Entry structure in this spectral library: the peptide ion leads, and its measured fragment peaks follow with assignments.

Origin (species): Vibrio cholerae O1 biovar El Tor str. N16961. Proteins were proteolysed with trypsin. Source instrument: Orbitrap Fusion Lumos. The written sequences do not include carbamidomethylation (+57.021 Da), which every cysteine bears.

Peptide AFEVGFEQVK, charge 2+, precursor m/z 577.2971
(101.071,77) Imm-Q
(102.055,116) Imm-E
(110.072,123)
(120.081,877) Imm-F
(129.102,345) y1-H2O
(130.087,93) y1-NH3
(136.076,150)
(147.113,230) y1
(172.075,73)
(173.129,309)
(175.087,72)
(175.119,246)
(183.113,180)
(183.149,84)
(191.118,999) a2
(197.128,88)
(200.104,97)
(200.139,86)
(201.123,304) int EV-CO
(202.083,173)
(215.139,69)
(217.099,88)
(219.113,639) b2
(223.107,93)
(229.118,91) int EV
(234.124,564)
(246.182,92) y2
(262.119,188)
(270.145,143)
(271.177,81)
(277.119,121) int FE
(285.010,74)
(348.155,306) b3
(355.070,422)
(357.253,185)
(374.242,88) y3
(462.197,85) int GFEQ
(485.265,83)
(486.253,66) y4-NH3
(503.286,174) y4
(536.322,84)
(561.269,106)
(574.320,107)
(614.294,76)
(615.305,66)
(623.353,292)
(624.348,102)
(650.354,124) y5
(673.400,115)
(683.424,135)
(707.373,887) y6
(752.393,389)
(804.448,249)
(806.441,599) y7
(854.561,108)
(865.482,132)
(891.459,453)
(917.469,160) y8-H2O
(935.486,554) y8
(951.527,99)
(952.515,417)
(1039.542,256)
(1048.512,72)
(1049.518,91)
Confidence in the match: 0.99

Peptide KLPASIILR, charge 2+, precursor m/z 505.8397
(101.070,18)
(102.055,31)
(110.072,33)
(120.081,64)
(129.103,534)
(130.087,21)
(136.076,41)
(141.066,73) int AS-H2O
(141.102,38) int PA-CO
(143.117,17)
(147.113,40)
(149.045,28)
(159.077,98) int AS
(169.097,46) int PA
(173.128,23) int SI-CO
(175.119,62) y1
(187.072,72)
(187.144,116)
(197.129,31) b4-NH3++
(197.165,48)
(201.124,31) int SI
(215.139,124)
(217.081,18)
(224.176,36) b2-H2O
(225.159,17) b2-NH3
(229.118,22)
(242.187,82) b2
(243.134,70)
(256.129,17) int PAS
(277.118,18)
(283.049,19)
(284.171,25)
(288.203,17) y2
(299.062,43)
(301.059,47)
(346.974,20)
(376.244,32) y7-H2O++
(385.251,336) y7++
(392.146,17)
(401.287,28) y3
(417.035,31)
(441.791,16) y8++
(470.334,33)
(486.746,22)
(514.372,18) y4
(541.275,18)
(543.284,20)
(601.403,152) y5
(623.346,25)
(642.320,36)
(672.442,112) y6
(685.428,33)
(752.466,17) y7-NH3
(755.404,19)
(756.405,24)
(769.493,999) y7
(798.508,99)
(842.511,18)
(870.429,30)
(871.443,32)
(882.577,97) y8
(883.593,38)
(971.475,43)
(972.485,64)
Confidence in the match: 0.99

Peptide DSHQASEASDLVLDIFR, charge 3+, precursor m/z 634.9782
(101.071,69) Imm-Q
(102.055,110) Imm-E
(120.081,355) Imm-F
(129.103,112)
(130.086,58)
(136.076,258)
(143.118,165)
(147.112,79)
(171.113,264)
(175.119,210) y1
(185.165,103)
(191.117,77)
(201.087,82) int EA
(201.122,112) int DL-CO
(215.139,519)
(219.112,65)
(229.118,97) int DL
(239.175,69)
(249.160,177)
(258.107,62)
(260.197,58)
(284.197,190)
(288.203,295)
(322.188,76) y2
(413.669,75) b8++
(435.272,279) y3
(468.183,123) b4
(502.298,63)
(505.697,74) b10-H2O++
(513.317,204)
(514.699,97) b10++
(538.309,60)
(539.221,137) b5
(550.299,432) y4
(598.404,65)
(626.255,112) b6
(626.399,292)
(649.358,125)
(653.332,80)
(663.383,999) y5
(697.434,274)
(720.404,140)
(737.286,85) b7-H2O
(755.295,159) b7
(762.452,462) y6
(766.416,62)
(823.440,558)
(826.327,140) b8
(826.476,170)
(835.431,355)
(875.544,99)
(880.438,90)
(948.511,159)
(954.538,202)
(986.504,553)
(990.562,70) y8
(991.555,94)
(1010.387,73) b10-H2O
(1028.392,556) b10
(1076.568,61)
(1077.600,106) y9
(1099.583,269)
(1141.478,218) b11
(1170.617,145)
Confidence in the match: 0.99